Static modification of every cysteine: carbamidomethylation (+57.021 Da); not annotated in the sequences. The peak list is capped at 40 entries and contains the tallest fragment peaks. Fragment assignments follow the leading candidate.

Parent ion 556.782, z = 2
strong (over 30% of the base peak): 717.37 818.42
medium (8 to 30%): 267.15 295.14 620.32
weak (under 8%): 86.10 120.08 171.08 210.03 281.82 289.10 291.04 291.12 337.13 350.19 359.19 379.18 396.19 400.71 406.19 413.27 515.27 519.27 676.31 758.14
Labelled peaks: y6 (717.37), y7 (818.42), y5 (620.32), a2 (267.15), b2 (295.14), imm. F (120.08), y4 (519.27), y6²⁺ (359.19), y3 (406.19), y7-H2O²⁺ (400.71), b3 (396.19), imm. L/I (86.10), y6-H2O²⁺ (350.19)
Interpretation: FFTPTICAR (prob. 99%)
Modified residues: only the fixed ones | Monoisotopic mass: 1111.5485 Da | Matched intensity: 83% | Bonds covered: 5 of 8 | Measured neutral mass: 1111.549 Da

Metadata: The enzyme used for digestion was trypsin. Instrument = Q Exactive.